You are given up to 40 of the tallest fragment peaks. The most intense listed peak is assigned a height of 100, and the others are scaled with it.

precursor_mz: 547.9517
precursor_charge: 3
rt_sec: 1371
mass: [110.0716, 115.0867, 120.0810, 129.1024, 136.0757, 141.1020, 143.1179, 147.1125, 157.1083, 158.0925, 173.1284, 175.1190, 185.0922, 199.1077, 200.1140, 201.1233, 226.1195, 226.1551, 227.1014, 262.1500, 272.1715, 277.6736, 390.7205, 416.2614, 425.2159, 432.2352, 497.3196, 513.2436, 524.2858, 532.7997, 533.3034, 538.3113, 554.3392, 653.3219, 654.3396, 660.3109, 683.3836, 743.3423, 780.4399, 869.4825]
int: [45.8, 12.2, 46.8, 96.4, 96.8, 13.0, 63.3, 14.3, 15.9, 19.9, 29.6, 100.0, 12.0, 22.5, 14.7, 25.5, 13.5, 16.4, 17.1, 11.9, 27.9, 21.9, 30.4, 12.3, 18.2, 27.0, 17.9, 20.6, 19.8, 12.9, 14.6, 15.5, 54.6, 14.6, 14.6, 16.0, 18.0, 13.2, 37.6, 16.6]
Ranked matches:
1. (+43.01)-RPESFTTPEGPKPR, leaning, 80%
Fragment ions: 120.0810: immonium F | 157.1083: y1-18 | 158.0925: y1-17 | 175.1190: y1 | 199.1077: int. TP | 200.1140: b1 | 226.1551: int. PK | 227.1014: int. PE | 272.1715: y2 | 277.6736: y5(2+) | 390.7205: y7(2+) | 497.3196: y4 | 513.2436: b4 | 554.3392: y5 | 660.3109: b5 | 683.3836: y6 | 743.3423: b6-18 | 780.4399: y7

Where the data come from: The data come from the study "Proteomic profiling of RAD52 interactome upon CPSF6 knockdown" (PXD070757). Sample source (organism): Homo sapiens. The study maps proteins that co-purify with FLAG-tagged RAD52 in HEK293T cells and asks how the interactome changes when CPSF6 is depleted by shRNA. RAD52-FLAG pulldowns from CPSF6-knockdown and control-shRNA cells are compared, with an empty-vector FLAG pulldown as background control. Conditions of this sample: strain: HEK293T; material: cells; treatment: RAD52-FLAG bait; extract: anti-FLAG immunoprecipitation. The digestion used trypsin. The fragmentation method was HCD, and the measurements were made on Q Exactive.